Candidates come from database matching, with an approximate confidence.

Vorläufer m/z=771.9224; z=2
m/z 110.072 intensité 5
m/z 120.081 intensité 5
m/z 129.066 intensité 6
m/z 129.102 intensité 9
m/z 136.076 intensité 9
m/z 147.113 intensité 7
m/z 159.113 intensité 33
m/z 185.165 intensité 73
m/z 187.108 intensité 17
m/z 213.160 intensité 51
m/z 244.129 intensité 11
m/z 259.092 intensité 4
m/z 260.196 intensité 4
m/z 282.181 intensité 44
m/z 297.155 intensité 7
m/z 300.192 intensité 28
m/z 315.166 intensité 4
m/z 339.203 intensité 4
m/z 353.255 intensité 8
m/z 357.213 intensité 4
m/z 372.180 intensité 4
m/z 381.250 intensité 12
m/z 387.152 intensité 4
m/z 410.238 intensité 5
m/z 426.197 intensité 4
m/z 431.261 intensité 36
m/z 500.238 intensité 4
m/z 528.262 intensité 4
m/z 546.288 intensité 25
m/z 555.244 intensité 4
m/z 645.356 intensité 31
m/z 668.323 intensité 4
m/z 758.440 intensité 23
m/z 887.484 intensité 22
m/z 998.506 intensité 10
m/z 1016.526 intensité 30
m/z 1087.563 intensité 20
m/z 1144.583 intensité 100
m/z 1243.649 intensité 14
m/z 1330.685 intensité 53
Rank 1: LVSVGAEEIVDGNLK (prob. 99%)
Elemental formula: C67H115N17O24
Monoisotopic mass: 1541.8301 Da
Explained intensity: 91%
Measured neutral mass: 1541.830 Da
Residues whose order the peaks leave open: L1-V2, G12-N13
Explained peaks:
ion	m/z
internal-GA	129.066
y1-18	129.102
y1	147.113
internal-VS-28	159.113
a2	185.165
internal-VS	187.108
b2	213.160
internal-SVG	244.129
internal-EE	259.092
y2	260.196
b3-18	282.181
b3	300.192
internal-SVGA	315.166
y3-17	357.213
b4-18	381.250
internal-GAEE	387.152
y4	431.261
y5	546.288
y6	645.356
y7	758.440
y8	887.484
y9-18	998.506
y9	1016.526
y10	1087.563
y11	1144.583
y12	1243.649
y13	1330.685

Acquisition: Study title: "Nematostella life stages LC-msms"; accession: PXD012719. The sample comes from Nematostella vectensis. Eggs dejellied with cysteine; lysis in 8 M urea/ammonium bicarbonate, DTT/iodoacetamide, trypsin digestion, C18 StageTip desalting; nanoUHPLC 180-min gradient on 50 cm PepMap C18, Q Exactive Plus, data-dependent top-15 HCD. Digestion of the proteins employed trypsin. The software merged each recognised isotope cluster into one peak at charge 1.